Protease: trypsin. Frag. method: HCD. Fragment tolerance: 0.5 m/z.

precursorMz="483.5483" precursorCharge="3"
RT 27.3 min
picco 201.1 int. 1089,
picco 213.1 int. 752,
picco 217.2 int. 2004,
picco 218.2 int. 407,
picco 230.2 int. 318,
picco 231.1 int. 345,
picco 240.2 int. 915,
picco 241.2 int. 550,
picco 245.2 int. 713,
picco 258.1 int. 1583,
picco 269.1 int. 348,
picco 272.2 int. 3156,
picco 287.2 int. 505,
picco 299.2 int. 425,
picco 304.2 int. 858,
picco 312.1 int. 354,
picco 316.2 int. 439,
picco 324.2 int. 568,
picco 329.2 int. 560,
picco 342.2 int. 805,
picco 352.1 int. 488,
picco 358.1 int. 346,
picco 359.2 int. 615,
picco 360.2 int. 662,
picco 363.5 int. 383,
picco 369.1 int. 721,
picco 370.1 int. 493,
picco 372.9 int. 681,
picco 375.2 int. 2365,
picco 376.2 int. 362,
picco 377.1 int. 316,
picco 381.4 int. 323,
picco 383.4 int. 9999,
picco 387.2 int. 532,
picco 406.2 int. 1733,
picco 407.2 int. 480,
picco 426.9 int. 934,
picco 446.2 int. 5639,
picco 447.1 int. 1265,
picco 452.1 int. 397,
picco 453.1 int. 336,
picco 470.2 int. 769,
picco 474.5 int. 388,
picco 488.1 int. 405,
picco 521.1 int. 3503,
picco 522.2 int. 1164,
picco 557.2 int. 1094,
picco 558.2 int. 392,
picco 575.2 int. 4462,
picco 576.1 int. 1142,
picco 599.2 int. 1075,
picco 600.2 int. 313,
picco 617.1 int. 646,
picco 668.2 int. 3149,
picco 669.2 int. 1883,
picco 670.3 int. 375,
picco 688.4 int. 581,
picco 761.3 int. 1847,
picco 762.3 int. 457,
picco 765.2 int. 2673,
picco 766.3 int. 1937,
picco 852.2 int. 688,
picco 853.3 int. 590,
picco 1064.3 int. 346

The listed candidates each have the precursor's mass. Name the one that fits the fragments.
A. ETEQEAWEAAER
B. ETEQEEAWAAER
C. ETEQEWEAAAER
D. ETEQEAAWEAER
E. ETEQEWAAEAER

Option A. Matched ions (b and y): 11 for A, 8 for B, 7 for C, 9 for D and 7 for E.

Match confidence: 0.99
Identified fragments: 213.1 b2-H2O; 231.1 b2; 304.2 y2; 342.2 b3-H2O; 358.1 y3-NH3; 360.2 b3; 375.2 y3; 376.2 y3 isotope; 446.2 y4; 447.1 y4 isotope; 470.2 b4-H2O; 488.1 b4; 557.2 y5-H2O; 575.2 y5; 576.1 y5 isotope; 599.2 b5-H2O; 617.1 b5; 761.3 y6; 762.3 y6 isotope